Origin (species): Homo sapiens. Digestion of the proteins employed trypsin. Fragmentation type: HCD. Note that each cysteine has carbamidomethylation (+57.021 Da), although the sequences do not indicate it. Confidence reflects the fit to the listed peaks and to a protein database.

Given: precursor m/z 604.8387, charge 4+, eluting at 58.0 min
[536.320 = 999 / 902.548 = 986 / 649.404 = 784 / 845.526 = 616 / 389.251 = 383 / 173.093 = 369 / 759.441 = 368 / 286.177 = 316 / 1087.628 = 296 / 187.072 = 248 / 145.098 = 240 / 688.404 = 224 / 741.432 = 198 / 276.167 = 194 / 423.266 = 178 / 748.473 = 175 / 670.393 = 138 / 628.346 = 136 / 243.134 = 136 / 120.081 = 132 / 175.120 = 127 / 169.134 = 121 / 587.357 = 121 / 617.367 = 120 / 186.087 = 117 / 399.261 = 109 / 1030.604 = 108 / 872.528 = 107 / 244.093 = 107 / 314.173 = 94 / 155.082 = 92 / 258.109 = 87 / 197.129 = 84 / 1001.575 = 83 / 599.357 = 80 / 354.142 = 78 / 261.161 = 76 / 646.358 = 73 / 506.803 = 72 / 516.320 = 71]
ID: TALLFAAALEAAGEGQGPVLFLTR (confidence 99%)
Mods: none; Elemental formula: C111H178N28O32; Monoisotopic mass: 2415.3162 Da; Error: +3.9 ppm; Share of listed intensity explained: 96%; Protein match: ATPase SWSAP1 (SWSAP1, Q6NVH7); Residues: 19-42
What each peak is: 120.08 [immonium F] | 145.10 [a2] | 155.08 [b2-H2O] | 169.13 [internal PV-CO] | 173.09 [b2] | 175.12 [y1] | 186.09 [internal GQ] | 187.07 [internal GE] | 197.13 [internal PV] | 243.13 [internal LE] | 244.09 [internal GEG] | 258.11 [internal AGE] | 261.16 [internal LF] | 276.17 [y2] | 286.18 [b3] | 314.17 [internal ALE] | 389.25 [y3] | 399.26 [b4] | 423.27 [y7++] | 506.80 [y9-H2O++] | 536.32 [y4] | 599.36 [b6-H2O] | 617.37 [b6] | 628.35 [y12-H2O++] | 649.40 [y5] | 670.39 [b7-H2O] | 688.40 [b7] | 741.43 [b8-H2O] | 748.47 [y6] | 759.44 [b8] | 845.53 [y7] | 872.53 [b9] | 902.55 [y8] | 1001.58 [b10] | 1030.60 [y9] | 1087.63 [y10]